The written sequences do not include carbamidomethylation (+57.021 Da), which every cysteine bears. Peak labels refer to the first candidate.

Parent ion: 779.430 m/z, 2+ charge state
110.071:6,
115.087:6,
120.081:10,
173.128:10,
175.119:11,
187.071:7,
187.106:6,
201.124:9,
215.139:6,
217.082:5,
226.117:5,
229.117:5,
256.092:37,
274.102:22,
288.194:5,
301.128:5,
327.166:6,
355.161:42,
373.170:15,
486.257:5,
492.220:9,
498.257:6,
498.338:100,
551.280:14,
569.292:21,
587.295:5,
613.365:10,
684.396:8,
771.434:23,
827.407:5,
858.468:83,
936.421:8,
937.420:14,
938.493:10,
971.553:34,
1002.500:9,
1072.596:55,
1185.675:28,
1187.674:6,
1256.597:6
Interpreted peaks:
175.119 y1 +R
498.338 y4 +PII
613.365 y5 +D
684.396 y6 +A
771.434 y7 +S
858.468 y8 +S
971.553 y9 +I
1072.596 y10 +T
1185.675 y11 +L
187.071 b2 +DA
274.102 b3 +S
373.170 b4 +V
486.257 b5 +L
587.295 b6 +T
256.092 b3-H2O
355.161 b4-H2O
569.292 b6-H2O
173.128 internal IS-CO
187.106 internal SV
201.124 internal IS
215.139 internal LT
First choice: DASVLTISSADPIIR (0.99)
Modified residues: none
Formula: C67H116N18O24
Measured neutral mass: 1556.845 Da
Residues the ladder does not order: D1-A2, P12-I14

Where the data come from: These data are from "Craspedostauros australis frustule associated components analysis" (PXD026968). Organism(s): Craspedostauros australis. Sample conditions: material: frustule (cell wall) extract. Enzymatic digestion was performed using trypsin. Acquired on Q Exactive HF.